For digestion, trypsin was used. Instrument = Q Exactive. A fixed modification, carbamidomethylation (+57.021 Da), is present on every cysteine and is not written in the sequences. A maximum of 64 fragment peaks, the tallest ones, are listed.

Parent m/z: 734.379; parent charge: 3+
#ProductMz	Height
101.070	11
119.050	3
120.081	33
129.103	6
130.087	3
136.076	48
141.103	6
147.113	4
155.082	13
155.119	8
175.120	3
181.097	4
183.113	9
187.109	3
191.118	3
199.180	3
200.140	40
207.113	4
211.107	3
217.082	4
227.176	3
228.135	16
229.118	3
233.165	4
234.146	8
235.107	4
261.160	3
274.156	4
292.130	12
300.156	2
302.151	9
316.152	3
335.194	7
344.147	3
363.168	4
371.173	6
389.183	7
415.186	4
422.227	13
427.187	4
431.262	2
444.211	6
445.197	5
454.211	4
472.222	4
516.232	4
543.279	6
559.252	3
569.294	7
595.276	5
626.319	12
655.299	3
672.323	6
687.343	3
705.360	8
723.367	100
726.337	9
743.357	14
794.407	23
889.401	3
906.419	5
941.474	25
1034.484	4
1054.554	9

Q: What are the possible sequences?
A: NLTDVEAYQLIFAPGFSTSK (99%)

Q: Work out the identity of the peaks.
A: 101.070 (imm Q), 120.081 (imm F), 129.103 (y(1)-H2O), 130.087 (y(1)-NH3), 136.076 (imm Y), 147.113 (y(1)), 155.082 (internal PG), 199.180 (internal LI-CO), 200.140 (a(2)), 207.113 (internal AY-CO), 211.107 (b(2)-NH3), 217.082 (internal TD), 227.176 (internal LI), 228.135 (b(2)), 229.118 (internal VE), 233.165 (internal IF-CO), 234.146 (y(2)), 235.107 (internal AY), 261.160 (internal IF), 292.130 (internal YQ), 300.156 (internal VEA), 302.151 (internal PGF), 316.152 (internal TDV), 335.194 (y(3)), 344.147 (internal DVE), 363.168 (internal AYQ), 389.183 (internal PGFS), 415.186 (internal DVEA), 422.227 (y(4)), 427.187 (b(4)-NH3), 444.211 (b(4)), 445.197 (internal TDVE), 543.279 (b(5)), 569.294 (y(5)), 626.319 (y(6)), 655.299 (b(6)-NH3), 672.323 (b(6)), 705.360 (y(7)-H2O), 723.367 (y(7)), 726.337 (b(7)-NH3), 743.357 (b(7)), 794.407 (y(8)), 889.401 (b(8)-NH3), 906.419 (b(8)), 941.474 (y(9)), 1034.484 (b(9)), 1054.554 (y(10))

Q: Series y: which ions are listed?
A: y1, y2, y3, y4, y5, y6, y7, y8, y9 and y10.

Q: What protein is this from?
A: Chemotaxis protein CheA (HMPREF9195_02116, A0AA87NRA4, Treponema medium), residues 486 to 505.